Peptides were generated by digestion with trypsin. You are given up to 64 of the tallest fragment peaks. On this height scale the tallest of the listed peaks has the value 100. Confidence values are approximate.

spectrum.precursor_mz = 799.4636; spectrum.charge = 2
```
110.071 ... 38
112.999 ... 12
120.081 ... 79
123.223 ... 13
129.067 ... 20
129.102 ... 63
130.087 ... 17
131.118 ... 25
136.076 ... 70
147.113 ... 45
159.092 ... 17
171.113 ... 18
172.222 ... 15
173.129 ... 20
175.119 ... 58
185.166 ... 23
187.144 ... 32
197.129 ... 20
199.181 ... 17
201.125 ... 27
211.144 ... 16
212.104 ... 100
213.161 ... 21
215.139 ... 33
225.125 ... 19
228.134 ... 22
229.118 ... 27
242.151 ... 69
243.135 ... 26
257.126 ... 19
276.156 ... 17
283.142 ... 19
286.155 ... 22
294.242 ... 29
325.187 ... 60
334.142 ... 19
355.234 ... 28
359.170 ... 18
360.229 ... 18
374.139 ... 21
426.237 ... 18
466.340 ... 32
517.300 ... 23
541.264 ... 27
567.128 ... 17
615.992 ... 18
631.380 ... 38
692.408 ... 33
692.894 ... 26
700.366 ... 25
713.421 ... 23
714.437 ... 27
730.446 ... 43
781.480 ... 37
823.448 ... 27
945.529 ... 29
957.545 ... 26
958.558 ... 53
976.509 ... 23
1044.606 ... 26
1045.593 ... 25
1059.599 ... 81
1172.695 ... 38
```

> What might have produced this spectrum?
LTPNITDIVSIAAAAK
Confidence: 0.99

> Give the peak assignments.
147.11 y1
360.23 y4
631.38 y7
730.45 y8
958.56 y10
1059.60 y11
1172.70 y12
692.41 y14++
215.14 b2
426.24 b4
129.10 y1-H2O
130.09 y1-NH3
201.13 y2-NH3
713.42 y8-NH3
197.13 b2-H2O
187.14 a2
325.19 PNI internal
541.26 PNITD internal